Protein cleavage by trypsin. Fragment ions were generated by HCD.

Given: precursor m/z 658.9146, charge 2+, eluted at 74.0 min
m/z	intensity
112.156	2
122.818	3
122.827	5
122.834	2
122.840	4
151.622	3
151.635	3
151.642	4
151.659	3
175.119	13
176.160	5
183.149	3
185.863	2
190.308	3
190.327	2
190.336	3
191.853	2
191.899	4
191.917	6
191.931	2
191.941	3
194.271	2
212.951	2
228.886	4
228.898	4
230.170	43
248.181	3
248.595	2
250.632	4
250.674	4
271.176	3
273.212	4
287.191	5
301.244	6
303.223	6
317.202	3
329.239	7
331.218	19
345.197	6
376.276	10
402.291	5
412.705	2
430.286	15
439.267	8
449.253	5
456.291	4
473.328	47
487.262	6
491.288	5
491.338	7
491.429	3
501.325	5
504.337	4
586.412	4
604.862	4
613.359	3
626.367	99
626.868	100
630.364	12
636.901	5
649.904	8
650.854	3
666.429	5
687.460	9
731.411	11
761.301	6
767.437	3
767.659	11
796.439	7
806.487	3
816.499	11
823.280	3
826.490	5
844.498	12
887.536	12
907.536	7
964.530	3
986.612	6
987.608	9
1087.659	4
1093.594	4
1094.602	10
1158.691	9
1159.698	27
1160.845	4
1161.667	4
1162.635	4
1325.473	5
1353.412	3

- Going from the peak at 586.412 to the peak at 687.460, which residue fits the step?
  The step is 101.048; threonine (T) has residue mass 101.048 and matches it.

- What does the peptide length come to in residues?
  Residues: 8.

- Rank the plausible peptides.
  [TMT6plex]-TVAETLPK[TMT6plex] - near certain, 99%

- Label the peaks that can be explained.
  473.328 -> y2 | 230.170 -> intact tag | 331.218 -> b1 | 430.286 -> b2 | 630.364 -> b4 | 844.498 -> b6 | 887.536 -> y6 | 731.411 -> b5 | 816.499 -> y5 | 376.276 -> y1 | 687.460 -> y4 | 649.904 -> precursor-H2O^2 | 303.223 -> a1 | 986.612 -> y7 | 402.291 -> a2 | 501.325 -> b3 | 826.490 -> b6-H2O | 586.412 -> y3

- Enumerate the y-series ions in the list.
  y1, y2, y3, y4, y5, y6 and y7.

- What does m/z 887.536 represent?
  Ion y6 is the peak at m/z 887.536: the last 6 residues (AETLPK), charge 1+.

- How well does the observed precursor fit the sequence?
  That is an error of +2.2 ppm, since the calculated m/z is 658.9131.